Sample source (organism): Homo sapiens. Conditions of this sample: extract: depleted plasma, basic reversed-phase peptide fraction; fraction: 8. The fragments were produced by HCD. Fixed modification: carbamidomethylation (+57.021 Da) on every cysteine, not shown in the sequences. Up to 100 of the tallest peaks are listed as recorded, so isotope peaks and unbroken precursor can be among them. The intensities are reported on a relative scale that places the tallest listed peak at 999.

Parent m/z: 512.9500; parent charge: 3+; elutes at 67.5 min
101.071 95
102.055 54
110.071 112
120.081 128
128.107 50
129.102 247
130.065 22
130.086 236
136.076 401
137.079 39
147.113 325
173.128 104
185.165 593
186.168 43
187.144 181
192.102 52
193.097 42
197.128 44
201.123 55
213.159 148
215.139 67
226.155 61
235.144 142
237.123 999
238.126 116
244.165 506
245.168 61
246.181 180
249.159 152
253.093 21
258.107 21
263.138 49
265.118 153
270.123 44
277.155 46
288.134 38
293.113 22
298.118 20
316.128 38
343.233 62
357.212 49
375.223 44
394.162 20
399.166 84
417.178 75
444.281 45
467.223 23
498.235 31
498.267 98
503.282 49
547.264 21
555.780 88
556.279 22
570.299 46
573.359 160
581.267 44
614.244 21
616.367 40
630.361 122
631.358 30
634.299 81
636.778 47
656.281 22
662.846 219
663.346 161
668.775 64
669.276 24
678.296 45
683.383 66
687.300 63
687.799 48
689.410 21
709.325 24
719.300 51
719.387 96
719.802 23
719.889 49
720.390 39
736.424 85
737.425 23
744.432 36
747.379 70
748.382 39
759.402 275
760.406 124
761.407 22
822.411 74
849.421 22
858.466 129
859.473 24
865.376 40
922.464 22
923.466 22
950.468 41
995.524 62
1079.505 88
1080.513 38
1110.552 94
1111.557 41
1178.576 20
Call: VLTLDHNQLQEVK
Certainty: 99%
Modifications: none | Precursor error: -1.7 ppm | Cleavages seen: 10 of 12 | Organism: Homo sapiens | Neutral mass: 1535.828 Da
Ion assignments:
- 101.071: imm Q
- 102.055: imm E
- 110.071: imm H
- 129.102: y(1)-18
- 130.086: y(1)-17
- 147.113: y(1)
- 185.165: a(2)
- 186.168: a(2) iso1
- 213.159: b(2)
- 246.181: y(2)
- 357.212: y(3)-18
- 375.223: y(3)
- 467.223: int TLDH
- 498.267: y(8)(2+)
- 503.282: y(4)
- 547.264: y(9)-17(2+)
- 555.780: y(9)(2+)
- 556.279: y(9)(2+) iso1
- 616.367: y(5)
- 662.846: y(11)(2+)
- 663.346: y(11)(2+) iso1
- 719.387: y(12)(2+)
- 719.889: y(12)(2+) iso1
- 720.390: y(12)(2+) iso2
- 858.466: y(7)
- 859.473: y(7) iso1
- 995.524: y(8)
- 1110.552: y(9)
- 1111.557: y(9) iso1